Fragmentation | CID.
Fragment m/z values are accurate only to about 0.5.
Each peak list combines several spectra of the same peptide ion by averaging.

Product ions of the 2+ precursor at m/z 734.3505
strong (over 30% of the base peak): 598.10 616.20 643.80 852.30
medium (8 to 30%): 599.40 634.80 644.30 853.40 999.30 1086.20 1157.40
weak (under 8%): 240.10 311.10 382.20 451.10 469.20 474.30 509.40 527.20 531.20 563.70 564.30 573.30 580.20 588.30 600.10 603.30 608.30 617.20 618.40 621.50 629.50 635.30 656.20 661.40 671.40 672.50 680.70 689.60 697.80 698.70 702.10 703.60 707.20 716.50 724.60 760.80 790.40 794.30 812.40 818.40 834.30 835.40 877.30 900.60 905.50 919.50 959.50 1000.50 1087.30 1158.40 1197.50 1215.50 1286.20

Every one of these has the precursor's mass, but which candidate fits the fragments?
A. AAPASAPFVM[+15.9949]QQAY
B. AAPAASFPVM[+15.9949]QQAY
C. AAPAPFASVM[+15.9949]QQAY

B, namely AAPAASFPVM[+15.9949]QQAY.

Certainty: 99%
Fragment annotation: 656.20 [y5]; 852.30 [y7]; 999.30 [y8]; 1157.40 [y10]; 311.10 [b4]; 382.20 [b5]; 469.20 [b6]; 616.20 [b7]; 812.40 [b9]; 959.50 [b10]; 1215.50 [b12]; 451.10 [b6-H2O]; 598.10 [b7-H2O]; 794.30 [b9-H2O]; 1197.50 [b12-H2O]; 617.20 [b7 isotope]; 853.40 [y7 isotope]; 1158.40 [y10 isotope]